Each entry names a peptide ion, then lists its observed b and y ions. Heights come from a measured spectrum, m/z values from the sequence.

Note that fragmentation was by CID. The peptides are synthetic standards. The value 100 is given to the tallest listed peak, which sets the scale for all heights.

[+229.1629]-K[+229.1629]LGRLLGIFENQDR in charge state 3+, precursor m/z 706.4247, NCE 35
294.218	3 = b_1^2+
350.760	2 = b_2^2+
379.270	1 = b_3^2+
418.204	1 = y_3
457.321	7 = b_4^2+
489.736	1 = y_8^2+
513.863	2 = b_5^2+
532.247	12 = y_4
546.278	2 = y_9^2+
570.405	6 = b_6^2+
587.428	7 = b_1
598.916	7 = b_7^2+
655.458	13 = b_8^2+
661.290	5 = y_5
680.870	11 = y_11^2+
728.992	10 = b_9^2+
757.534	2 = b_3
765.923	3 = y_13^2+
793.513	32 = b_10^2+
808.358	6 = y_6
850.535	14 = b_11^2+
913.635	2 = b_4
914.564	11 = b_12^2+
921.442	3 = y_7
972.078	100 = b_13^2+
978.464	7 = y_8
1091.548	4 = y_9
1204.632	5 = y_10
1417.755	2 = y_12

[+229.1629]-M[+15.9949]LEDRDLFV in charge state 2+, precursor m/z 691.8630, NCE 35
377.206	46 = b_1
490.290	100 = b_2
503.247	23 = b_6^2+
559.789	8 = b_7^2+
619.332	15 = b_3
633.323	31 = b_8^2+
649.367	23 = y_5
734.359	8 = b_4
764.394	15 = y_6

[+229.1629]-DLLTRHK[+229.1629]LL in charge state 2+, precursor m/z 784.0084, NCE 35
345.197	7 = b_1
458.281	3 = b_2
498.829	1 = y_6^2+
555.371	3 = y_7^2+
571.365	3 = b_3
602.444	6 = y_3
611.914	100 = y_8^2+
661.919	25 = b_7^2+
672.413	2 = b_4
718.461	29 = b_8^2+
739.503	15 = y_4
828.514	6 = b_5
895.604	2 = y_5
965.573	3 = b_6
996.652	4 = y_6
1109.736	3 = y_7
1222.820	6 = y_8

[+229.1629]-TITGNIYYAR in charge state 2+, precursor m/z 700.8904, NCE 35
246.156	4 = y_2
331.218	60 = b_1
343.187	2 = y_5^2+
400.208	5 = y_6^2+
409.219	10 = y_3
444.302	44 = b_2
545.350	33 = b_3
572.283	18 = y_4
602.371	11 = b_4
685.367	13 = y_5
716.414	60 = b_5
799.410	11 = y_6
829.498	100 = b_6
856.431	47 = y_7
957.479	95 = y_8
992.561	85 = b_7
1070.563	72 = y_9
1155.625	36 = b_8
1226.662	42 = b_9

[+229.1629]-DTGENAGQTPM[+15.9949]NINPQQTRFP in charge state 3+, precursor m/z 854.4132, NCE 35
263.139	3 = y_2
345.197	34 = b_1
419.240	16 = y_3
437.233	25 = y_7^2+
494.254	12 = y_8^2+
503.266	3 = b_3
520.288	47 = y_4
607.817	6 = y_10^2+
632.309	9 = b_4
648.346	19 = y_5
681.335	9 = y_11^2+
729.862	94 = y_12^2+
746.352	41 = b_5
776.405	16 = y_6
780.385	53 = y_13^2+
817.389	44 = b_6
872.925	25 = y_15^2+
873.458	88 = y_7
874.410	44 = b_7
908.444	6 = y_16^2+
965.465	6 = y_17^2+
987.501	100 = y_8
1002.469	50 = b_8
1029.987	6 = y_18^2+
1058.497	3 = y_19^2+
1100.585	9 = y_9
1103.517	84 = b_9
1109.021	6 = y_20^2+
1150.050	91 = b_19^2+
1200.569	3 = b_10
1214.628	9 = y_10
1223.585	44 = b_20^2+
1347.605	6 = b_11
1361.663	3 = y_11
1458.716	9 = y_12
1574.732	12 = b_13
1688.775	9 = b_14

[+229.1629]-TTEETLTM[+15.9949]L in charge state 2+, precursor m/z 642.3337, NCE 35
279.137	26 = y_2
380.185	46 = y_3
493.269	11 = y_4
561.308	6 = b_3
594.317	11 = y_5
690.351	14 = b_4
791.398	17 = b_5
904.482	100 = b_6
1005.530	57 = b_7
1152.566	3 = b_8